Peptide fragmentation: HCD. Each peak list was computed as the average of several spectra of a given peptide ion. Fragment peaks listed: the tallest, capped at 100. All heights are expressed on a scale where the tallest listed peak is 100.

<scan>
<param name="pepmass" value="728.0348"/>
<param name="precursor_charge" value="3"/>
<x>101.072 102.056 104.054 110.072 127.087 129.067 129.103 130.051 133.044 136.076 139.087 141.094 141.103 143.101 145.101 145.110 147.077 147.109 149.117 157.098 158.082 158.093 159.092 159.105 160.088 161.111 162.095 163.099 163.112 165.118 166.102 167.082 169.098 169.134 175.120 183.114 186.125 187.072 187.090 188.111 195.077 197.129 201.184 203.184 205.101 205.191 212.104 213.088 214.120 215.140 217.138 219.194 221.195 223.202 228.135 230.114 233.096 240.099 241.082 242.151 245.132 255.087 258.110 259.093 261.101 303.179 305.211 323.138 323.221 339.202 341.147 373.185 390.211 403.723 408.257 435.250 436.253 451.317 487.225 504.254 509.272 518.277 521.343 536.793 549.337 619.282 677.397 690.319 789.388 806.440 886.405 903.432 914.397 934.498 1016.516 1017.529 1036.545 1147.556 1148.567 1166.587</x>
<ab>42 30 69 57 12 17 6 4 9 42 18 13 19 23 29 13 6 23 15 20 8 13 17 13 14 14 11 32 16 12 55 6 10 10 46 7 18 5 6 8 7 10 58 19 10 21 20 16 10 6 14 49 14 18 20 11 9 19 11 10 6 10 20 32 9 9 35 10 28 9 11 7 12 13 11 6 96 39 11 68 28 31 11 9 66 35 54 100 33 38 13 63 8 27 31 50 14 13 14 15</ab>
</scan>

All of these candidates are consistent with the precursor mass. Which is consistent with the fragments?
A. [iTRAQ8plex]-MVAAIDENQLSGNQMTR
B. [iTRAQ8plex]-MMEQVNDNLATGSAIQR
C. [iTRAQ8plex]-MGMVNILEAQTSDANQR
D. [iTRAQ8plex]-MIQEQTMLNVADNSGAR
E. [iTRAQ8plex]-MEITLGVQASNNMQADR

Best fit: D

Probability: 99%
Annotation: y7 at 690.319, b1 at 436.253, imm M at 104.054, y5 at 504.254, b2 at 549.337, y9 at 903.432, b3 at 677.397, b6-H2O at 1017.529, y1 at 175.120, imm Q at 101.072, b4 at 806.440, tag ion at 305.211, y6 at 619.282, y8 at 789.388, y10 at 1016.516, imm E at 102.056, b5 at 934.498, int(LN) at 228.135, int(QT-H2O) at 212.104, int(QE) at 258.110, int(QE-H2O) at 240.099, int(NV-CO) at 186.125, int(GA) at 129.067, b7 at 1166.587, y11 13C at 1148.567, int(ML-CO) at 217.138, y1-NH3 at 158.093, y9-NH3 at 886.405, y11 at 1147.556, y4 at 390.211, a2 at 521.343, int(QT) at 230.114, y5-NH3 at 487.225, a1 at 408.257, int(NV) at 214.120, int(TM-CO) at 205.101, int(IQ) at 242.151, int(TM) at 233.096, y3 at 303.179, y4-NH3 at 373.185, int(ML) at 245.132, int(AD) at 187.072